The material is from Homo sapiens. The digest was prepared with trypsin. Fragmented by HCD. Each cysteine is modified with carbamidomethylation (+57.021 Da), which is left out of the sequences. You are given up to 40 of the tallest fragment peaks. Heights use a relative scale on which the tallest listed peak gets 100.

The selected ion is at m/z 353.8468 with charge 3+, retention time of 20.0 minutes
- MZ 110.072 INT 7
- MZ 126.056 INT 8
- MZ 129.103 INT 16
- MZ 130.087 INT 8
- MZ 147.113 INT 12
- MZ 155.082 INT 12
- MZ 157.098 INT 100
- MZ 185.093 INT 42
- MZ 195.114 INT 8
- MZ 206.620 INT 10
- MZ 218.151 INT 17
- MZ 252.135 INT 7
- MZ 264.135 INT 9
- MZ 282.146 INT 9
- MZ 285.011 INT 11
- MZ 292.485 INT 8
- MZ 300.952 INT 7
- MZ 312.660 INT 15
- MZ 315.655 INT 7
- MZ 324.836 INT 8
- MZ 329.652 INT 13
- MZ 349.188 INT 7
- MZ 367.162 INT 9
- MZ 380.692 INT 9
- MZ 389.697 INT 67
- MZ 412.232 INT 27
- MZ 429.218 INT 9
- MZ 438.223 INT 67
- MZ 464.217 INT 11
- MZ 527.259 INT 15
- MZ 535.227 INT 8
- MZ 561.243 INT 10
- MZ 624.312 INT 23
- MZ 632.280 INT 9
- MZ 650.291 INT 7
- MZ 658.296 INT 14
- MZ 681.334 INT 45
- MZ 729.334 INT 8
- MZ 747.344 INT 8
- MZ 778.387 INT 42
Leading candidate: SPPPGPDGHAK
Match probability: 0.99
Modifications: none; Theoretical neutral mass: 1058.5145 Da; Matched intensity: 86%; From protein: tRNA (guanine-N(7)-)-methyltransferase non-catalytic subunit WDR4 (WDR4, P57081); Position in protein: 391-401; Measured neutral mass: 1058.519 Da
Peak labels:
- 157.10: a2
- 438.22: y9++
- 389.70: y8++
- 681.33: y7
- 185.09: b2
- 778.39: y8
- 412.23: y4
- 624.31: y6
- 218.15: y2
- 129.10: y1-H2O
- 527.26: y5
- 312.66: y6++
- 147.11: y1
- 155.08: internal PG
- 464.22: internal PPGPD
- 561.24: internal PGPDGH
- 206.62: y4++
- 429.22: y9-H2O++
- 380.69: y8-H2O++
- 264.14: y5++
- 367.16: internal PGPD
- 282.15: b3
- 195.11: internal PP
- 130.09: y1-NH3
- 324.84: y10+++
- 292.49: y9+++
- 349.19: internal PPPG
- 252.14: internal PPG
- 110.07: imm(H)